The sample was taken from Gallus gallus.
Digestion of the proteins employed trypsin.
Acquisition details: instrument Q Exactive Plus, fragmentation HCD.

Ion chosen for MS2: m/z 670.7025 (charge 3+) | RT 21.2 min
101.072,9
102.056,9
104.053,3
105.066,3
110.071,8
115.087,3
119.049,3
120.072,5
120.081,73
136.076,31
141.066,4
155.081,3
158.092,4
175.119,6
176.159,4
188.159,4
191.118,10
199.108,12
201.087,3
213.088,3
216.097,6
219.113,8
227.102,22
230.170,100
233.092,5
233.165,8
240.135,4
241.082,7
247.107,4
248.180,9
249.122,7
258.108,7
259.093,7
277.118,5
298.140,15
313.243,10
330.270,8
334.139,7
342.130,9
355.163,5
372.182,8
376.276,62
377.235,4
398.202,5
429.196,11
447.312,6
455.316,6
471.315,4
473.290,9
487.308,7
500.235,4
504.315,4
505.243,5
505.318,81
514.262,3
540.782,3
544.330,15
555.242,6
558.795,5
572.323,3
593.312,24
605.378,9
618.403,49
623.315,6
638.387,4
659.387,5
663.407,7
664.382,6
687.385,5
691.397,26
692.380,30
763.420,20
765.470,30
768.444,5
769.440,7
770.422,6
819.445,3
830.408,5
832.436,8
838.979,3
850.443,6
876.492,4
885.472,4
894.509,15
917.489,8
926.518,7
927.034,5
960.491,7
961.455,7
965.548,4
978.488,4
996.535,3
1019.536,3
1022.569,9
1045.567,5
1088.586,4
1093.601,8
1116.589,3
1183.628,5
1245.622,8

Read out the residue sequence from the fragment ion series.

The precursor, m/z 670.7025 with charge state 3+, has neutral mass 2009.086 Da.

Reading the y ions from the C-terminus, with water plus a proton (19.018) as the start:
y1 376.276: +357.258 = K(+229.16)
y2 505.318: +129.042 = E
y3 618.403: +113.085 = L/I
y4 765.470: +147.067 = F
y5 894.509: +129.039 = E
y6 965.548: +71.039 = A
y7 1022.569: +57.021 = G
y8 1093.601: +71.032 = A
MH+ exceeds the last y ion by 916.49, corresponding to a stretch that the mass alone does not identify

b-ion ladder, read starting at the N-terminus, from a single proton (1.007):
b2 219.113: +218.106 = a mass that would fit A + F
b3 334.139: +115.026 = D
b4 691.397: +357.258 = K(+229.16)
b6 917.489: +226.092 = a mass that would fit E + P
b? 1116.589: +199.100 = a mass that would fit A + Q
b? 1245.622: +129.033 = E

These singly charged ions give only part of the sequence: [gap 218.106]DK[TMT6plex][gap 226.092]AGAEFLEK[TMT6plex]. I and L are not distinguished.

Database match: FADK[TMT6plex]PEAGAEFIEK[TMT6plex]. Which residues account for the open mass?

The gap of 218.106 is FA, calculated 218.106.
The gap of 226.092 is PE, calculated 226.095.
The whole peptide comes to 2009.088 Da, against 2009.086 measured.

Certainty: 99%
Assignments: 376.276 y1, 505.318 y2, 618.403 y3, 765.470 y4, 894.509 y5, 965.548 y6, 1022.569 y7, 1093.601 y8, 838.979 y11(2+), 219.113 b2, 334.139 b3, 691.397 b4, 917.489 b6, 1116.589 b9, 558.795 b9(2+), 1245.622 b10, 623.315 b10(2+), 487.308 y2-H2O, 876.492 y5-H2O, 191.118 a2, 1088.586 a9, 258.108 int(EAG), 298.140 int(PEA), 355.163 int(PEAG), 544.330 int(ADK[TMT6plex]), 555.242 int(PEAGAE), 102.056 imm E, 120.081 imm F, 230.170 intact tag